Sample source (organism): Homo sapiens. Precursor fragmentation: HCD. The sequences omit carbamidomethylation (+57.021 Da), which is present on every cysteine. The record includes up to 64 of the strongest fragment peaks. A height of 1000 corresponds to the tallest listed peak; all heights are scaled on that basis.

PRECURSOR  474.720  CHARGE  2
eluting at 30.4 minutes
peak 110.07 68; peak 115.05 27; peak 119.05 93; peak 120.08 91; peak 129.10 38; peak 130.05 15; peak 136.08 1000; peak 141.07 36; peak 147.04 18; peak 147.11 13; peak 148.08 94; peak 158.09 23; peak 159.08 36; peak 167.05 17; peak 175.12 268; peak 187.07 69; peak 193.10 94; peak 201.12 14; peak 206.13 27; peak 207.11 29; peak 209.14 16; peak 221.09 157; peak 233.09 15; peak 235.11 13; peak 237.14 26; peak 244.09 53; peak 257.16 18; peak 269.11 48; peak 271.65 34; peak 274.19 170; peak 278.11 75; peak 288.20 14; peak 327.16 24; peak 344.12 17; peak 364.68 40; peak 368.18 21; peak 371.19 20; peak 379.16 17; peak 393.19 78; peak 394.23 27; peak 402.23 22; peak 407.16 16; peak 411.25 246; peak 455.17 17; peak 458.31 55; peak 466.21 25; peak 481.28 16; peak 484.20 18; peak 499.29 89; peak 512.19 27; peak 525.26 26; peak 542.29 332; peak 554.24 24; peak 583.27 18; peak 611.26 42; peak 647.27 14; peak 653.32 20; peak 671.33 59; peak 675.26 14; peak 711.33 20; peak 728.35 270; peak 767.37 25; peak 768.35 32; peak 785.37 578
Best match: YGGEMHVR
Estimated confidence: near certain
PTMs: none
Chemical formula: C40H61N13O12S
Calculated monoisotopic mass: 947.4283 Da
Matched intensity: 82%
From protein: Occludin (OCLN, Q16625)
Protein positions: 29-36
Organism: Homo sapiens
Residues whose order the peaks leave open: none
Fragment matches:
110.07  immonium H
115.05  internal GG
136.08  immonium Y
158.09  y1-NH3
159.08  internal GE-CO
175.12  y1
187.07  internal GE
193.10  a2
209.14  internal HV-CO
221.09  b2
237.14  internal HV
244.09  internal GGE
257.16  y2-NH3
269.11  internal MH
271.65  y4++
274.19  y2
278.11  b3
327.16  y5-H2O++
364.68  y6++
368.18  internal MHV
379.16  a4
393.19  y7++
407.16  b4
411.25  y3
455.17  internal GEMH
466.21  precursor-NH3++
525.26  y4-NH3
542.29  y4
647.27  a6
653.32  y5-H2O
671.33  y5
675.26  b6
711.33  y6-NH3
728.35  y6
767.37  y7-H2O
768.35  y7-NH3
785.37  y7